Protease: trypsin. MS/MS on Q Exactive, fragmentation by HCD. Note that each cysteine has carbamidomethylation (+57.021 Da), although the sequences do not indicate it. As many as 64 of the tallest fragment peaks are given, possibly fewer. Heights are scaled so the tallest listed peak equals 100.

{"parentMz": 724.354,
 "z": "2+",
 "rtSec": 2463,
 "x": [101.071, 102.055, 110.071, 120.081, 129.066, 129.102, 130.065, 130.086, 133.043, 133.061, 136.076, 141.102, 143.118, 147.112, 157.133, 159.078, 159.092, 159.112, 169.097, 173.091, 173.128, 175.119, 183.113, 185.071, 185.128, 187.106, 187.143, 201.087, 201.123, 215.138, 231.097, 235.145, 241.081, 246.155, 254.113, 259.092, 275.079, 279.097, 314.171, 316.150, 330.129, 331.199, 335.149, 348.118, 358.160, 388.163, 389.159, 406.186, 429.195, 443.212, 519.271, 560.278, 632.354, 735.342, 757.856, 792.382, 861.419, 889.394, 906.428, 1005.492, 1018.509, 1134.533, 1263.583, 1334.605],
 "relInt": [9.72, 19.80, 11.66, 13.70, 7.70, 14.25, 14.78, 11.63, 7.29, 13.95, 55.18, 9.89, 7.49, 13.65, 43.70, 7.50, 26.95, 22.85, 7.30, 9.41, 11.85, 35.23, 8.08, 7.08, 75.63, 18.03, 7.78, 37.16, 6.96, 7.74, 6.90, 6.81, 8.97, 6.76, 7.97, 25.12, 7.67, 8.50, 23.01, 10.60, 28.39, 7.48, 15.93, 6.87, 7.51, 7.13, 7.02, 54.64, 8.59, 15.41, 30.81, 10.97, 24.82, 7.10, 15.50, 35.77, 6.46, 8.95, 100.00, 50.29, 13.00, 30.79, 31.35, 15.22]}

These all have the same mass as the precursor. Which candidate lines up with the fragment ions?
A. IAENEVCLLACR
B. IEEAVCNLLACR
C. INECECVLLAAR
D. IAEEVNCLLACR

D, sequence IAEEVNCLLACR. Number of matched b and y ions: 11 for A, 9 for B, 3 for C and 14 for D.

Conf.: 0.99
Matched peaks: 906.428 [y7]; 185.128 [b2]; 406.186 [y3]; 1005.492 [y8]; 157.133 [a2]; 201.087 [AE internal]; 792.382 [y6]; 175.119 [y1]; 1263.583 [y10]; 519.271 [y4]; 1134.533 [y9]; 330.129 [AEE internal]; 259.092 [EE internal]; 632.354 [y5]; 314.171 [b3]; 102.055 [imm(E)]; 335.149 [y2]; 443.212 [b4]; 1334.605 [y11]; 173.091 [AE-CO internal]; 241.081 [EE-H2O internal]; 889.394 [y7-NH3]; 429.195 [AEEV internal]; 275.079 [NC internal]; 358.160 [EEV internal]; 133.043 [imm(C(cam))]; 388.163 [NCL internal]; 389.159 [y3-NH3]; 231.097 [EE-CO internal]